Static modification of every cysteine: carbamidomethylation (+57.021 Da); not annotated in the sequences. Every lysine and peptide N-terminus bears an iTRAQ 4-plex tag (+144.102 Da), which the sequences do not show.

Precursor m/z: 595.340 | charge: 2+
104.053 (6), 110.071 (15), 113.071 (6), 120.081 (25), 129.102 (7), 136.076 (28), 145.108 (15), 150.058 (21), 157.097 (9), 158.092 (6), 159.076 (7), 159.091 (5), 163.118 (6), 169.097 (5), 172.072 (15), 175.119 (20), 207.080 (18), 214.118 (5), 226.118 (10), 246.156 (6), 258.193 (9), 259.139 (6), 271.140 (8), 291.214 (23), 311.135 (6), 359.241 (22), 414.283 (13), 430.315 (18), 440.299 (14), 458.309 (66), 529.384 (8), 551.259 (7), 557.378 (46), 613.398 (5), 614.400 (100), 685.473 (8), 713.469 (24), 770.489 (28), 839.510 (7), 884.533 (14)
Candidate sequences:
- ITVVGVGNVGM	99%
PTMs: only the fixed ones
Elemental formula: C49[13C]3H92N13[15N]O15S
Monoisotopic mass: 1188.6658 Da
Bonds covered: 10 of 10
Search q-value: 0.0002
Species: Mus musculus
Neutral mass: 1188.665 Da
Termini: one end was not made by the enzyme
Order not shown by the fragments: none
Marked peaks:
104.053 6 imm M
110.071 15 ?
113.071 6 ?
120.081 25 ?
129.102 7 int. VG-CO
136.076 28 ?
145.108 15 cleaved tag
150.058 21 y1
157.097 9 int. VG
158.092 6 ?
159.076 7 ?
159.091 5 ?
163.118 6 ?
169.097 5 ?
172.072 15 int. GN
175.119 20 ?
207.080 18 y2
214.118 5 int. NV
226.118 10 ?
246.156 6 ?
258.193 9 b1
259.139 6 ?
271.140 8 int. VGN
291.214 23 ?
311.135 6 ?
359.241 22 b2
414.283 13 ?
430.315 18 a3
440.299 14 b3-H2O
458.309 66 b3
529.384 8 a4
551.259 7 ?
557.378 46 b4
613.398 5 ?
614.400 100 b5
685.473 8 a6
713.469 24 b6
770.489 28 b7
839.510 7 ?
884.533 14 b8

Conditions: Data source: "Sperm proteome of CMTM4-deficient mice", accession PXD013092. Organism of origin: Mus musculus. Recorded for this sample: material: sperm; itraq mix: Cmtm4 knockout and wild type. Enzyme used for proteolysis: trypsin. The peptides were measured on Q Exactive.